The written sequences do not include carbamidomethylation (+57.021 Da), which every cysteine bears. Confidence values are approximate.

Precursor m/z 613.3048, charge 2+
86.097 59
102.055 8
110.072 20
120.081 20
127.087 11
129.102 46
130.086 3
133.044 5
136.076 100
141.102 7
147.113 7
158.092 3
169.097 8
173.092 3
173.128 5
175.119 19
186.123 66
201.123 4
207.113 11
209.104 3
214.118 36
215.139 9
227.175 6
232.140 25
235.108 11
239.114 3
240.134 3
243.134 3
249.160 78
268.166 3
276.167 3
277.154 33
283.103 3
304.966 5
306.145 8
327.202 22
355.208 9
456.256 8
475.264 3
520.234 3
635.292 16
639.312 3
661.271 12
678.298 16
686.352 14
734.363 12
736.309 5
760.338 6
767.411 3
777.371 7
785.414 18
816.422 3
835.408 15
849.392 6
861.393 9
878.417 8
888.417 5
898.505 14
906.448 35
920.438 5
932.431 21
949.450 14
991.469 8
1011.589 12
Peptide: YLATVCK[Carbamyl]DGR
Assignment confidence: 80%
Assigned peaks:
- 175.119: y1
- 232.140: y2
- 678.298: y5
- 777.371: y6
- 878.417: y7
- 949.450: y8
- 277.154: b2
- 158.092: y1-17
- 661.271: y5-17
- 760.338: y6-17
- 861.393: y7-17
- 932.431: y8-17
- 249.160: a2
- 173.092: AT internal
- 173.128: TV-28 internal
- 201.123: TV internal
- 86.097: immonium L/I
- 133.044: immonium C(cam)
- 136.076: immonium Y

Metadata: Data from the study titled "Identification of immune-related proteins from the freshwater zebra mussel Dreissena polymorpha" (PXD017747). Sample: Dreissena polymorpha. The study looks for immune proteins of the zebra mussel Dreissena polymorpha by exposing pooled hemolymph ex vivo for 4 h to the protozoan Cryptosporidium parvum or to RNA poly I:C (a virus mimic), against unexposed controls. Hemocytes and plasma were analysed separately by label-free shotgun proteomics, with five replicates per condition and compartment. enzyme=trypsin. The measurements were made on Q Exactive HF.